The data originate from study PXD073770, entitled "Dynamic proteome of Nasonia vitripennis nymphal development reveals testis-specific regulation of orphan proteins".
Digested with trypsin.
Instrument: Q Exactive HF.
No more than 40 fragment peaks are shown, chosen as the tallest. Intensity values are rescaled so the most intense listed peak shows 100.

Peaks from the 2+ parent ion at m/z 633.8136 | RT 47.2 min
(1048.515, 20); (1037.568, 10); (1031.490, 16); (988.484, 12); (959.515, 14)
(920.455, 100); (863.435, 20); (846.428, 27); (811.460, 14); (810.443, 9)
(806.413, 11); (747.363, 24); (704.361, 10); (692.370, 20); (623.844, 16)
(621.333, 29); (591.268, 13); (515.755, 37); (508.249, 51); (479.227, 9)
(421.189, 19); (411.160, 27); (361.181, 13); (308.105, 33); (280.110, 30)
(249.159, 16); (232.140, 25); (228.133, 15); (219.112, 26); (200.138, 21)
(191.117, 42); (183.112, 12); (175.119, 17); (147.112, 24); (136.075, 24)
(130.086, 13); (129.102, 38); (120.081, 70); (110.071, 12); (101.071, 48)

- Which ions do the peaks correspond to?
  175.12 is y1 +R, 232.14 is y2 +G, 361.18 is y3 +E, 508.25 is y4 +F, 621.33 is y5 +I, 692.37 is y6 +A, 806.41 is y7 +N, 863.44 is y8 +G, 920.46 is y9 +G, 1048.52 is y10 +Q, 219.11 is b2 +FA, 1031.49 is y10-NH3, 515.76 is y10-H2O 2+, 191.12 is a2, 101.07 is immonium Q, 120.08 is immonium F

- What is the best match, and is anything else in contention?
  FAQGGNAIFEGR (prob. 99%)
Likely also present: C(+57.02)FIVGADNVGSK, 2+, precursor 633.81. Ions: 147.11 is y1, 308.11 is b2, 421.19 is b3, 747.36 is y8, 846.43 is y9, 959.52 is y10